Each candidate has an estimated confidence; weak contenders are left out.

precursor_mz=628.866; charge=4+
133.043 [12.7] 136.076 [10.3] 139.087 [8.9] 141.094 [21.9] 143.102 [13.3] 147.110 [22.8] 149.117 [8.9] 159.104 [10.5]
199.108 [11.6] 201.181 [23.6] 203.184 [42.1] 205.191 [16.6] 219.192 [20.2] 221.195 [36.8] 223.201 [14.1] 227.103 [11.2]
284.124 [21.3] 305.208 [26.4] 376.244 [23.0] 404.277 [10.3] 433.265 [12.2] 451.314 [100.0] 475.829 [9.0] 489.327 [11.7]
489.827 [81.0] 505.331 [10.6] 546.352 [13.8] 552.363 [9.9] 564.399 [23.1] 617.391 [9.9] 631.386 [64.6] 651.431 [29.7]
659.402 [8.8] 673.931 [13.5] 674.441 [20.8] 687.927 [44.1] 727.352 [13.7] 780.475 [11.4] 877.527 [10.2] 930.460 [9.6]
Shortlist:
#1 [iTRAQ8plex]-AGLK[iTRAQ8plex]PGELPTC[Carbamidomethyl]ESLK[iTRAQ8plex]	secure, 99%
Share of listed intensity explained: 51% | Precursor neutral mass: 2511.435 Da | Termini: one end was not made by the enzyme | Residues whose order the peaks leave open: P5-E7, P9-C11
Fragment ions:
m/z 133.043: imm. C(cam)
m/z 199.108: int. PT
m/z 284.124: int. PGE
m/z 376.244: b1
m/z 433.265: b2
m/z 451.314: y1
m/z 489.827: b4(2+)
m/z 546.352: b3
m/z 564.399: y2
m/z 631.386: b7(2+)
m/z 651.431: y3
m/z 687.927: b8(2+)
m/z 780.475: y4

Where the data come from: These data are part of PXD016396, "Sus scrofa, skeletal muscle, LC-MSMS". Organism: Sus scrofa domesticus. Sample details: run type: fraction series; strain: Duroc x Landrace x Large White crossbred; material: longissimus dorsi skeletal muscle; multiplexed diets: control (1.31% lysine), lysine deficiency (0.83% lysine), lysine rescue, pooled reference; fraction: 14. The digesting enzyme was trypsin. Tandem mass spectra were obtained on Orbitrap Fusion by means of HCD fragmentation.